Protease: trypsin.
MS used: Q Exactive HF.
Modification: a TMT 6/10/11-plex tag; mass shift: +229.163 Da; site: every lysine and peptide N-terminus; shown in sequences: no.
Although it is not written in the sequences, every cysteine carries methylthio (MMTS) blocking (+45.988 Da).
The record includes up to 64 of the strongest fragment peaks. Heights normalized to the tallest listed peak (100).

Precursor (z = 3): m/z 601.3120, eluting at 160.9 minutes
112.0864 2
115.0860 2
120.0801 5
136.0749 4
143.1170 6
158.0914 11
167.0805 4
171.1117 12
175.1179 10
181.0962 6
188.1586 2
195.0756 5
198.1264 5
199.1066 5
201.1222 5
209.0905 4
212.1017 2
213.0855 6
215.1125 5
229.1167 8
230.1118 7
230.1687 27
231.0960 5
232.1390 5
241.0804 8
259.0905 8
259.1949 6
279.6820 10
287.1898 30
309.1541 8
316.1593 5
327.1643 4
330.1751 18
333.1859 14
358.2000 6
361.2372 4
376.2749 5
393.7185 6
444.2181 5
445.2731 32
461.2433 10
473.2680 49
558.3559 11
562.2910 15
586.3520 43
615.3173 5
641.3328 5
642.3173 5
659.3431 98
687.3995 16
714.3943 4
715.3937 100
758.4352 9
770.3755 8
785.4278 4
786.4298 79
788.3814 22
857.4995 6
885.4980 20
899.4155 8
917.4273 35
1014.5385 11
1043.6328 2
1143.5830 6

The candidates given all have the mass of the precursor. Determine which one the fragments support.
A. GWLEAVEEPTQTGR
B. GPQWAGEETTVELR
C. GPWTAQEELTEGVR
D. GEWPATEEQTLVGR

Which one? A, GWLEAVEEPTQTGR.

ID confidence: 0.99
Annotation: 112.0864: immonium R-NH3, 143.1170: internal AV-CO, 158.0914: y1-NH3, 171.1117: internal AV, 175.1179: y1, 181.0962: internal PT-H2O, 199.1066: internal PT, 201.1222: internal VE-CO, 212.1017: internal TQ-H2O, 215.1125: y2-NH3, 229.1167: internal VE, 230.1118: internal TQ, 230.1687: intact tag, 231.0960: internal EE-CO, 232.1390: y2, 241.0804: internal EE-H2O, 259.0905: internal EE, 259.1949: a1, 287.1898: b1, 309.1541: internal PTQ-H2O, 316.1593: y3-NH3, 327.1643: internal PTQ, 330.1751: y6^2, 333.1859: y3, 444.2181: y4-NH3, 445.2731: a2, 461.2433: y4, 473.2680: b2, 558.3559: a3, 562.2910: y5, 586.3520: b3, 641.3328: y6-H2O, 642.3173: y6-NH3, 659.3431: y6, 687.3995: a4, 715.3937: b4, 758.4352: a5, 770.3755: y7-H2O, 786.4298: b5, 788.3814: y7, 857.4995: a6, 885.4980: b6, 899.4155: y8-H2O, 917.4273: y8, 1014.5385: b7, 1143.5830: b8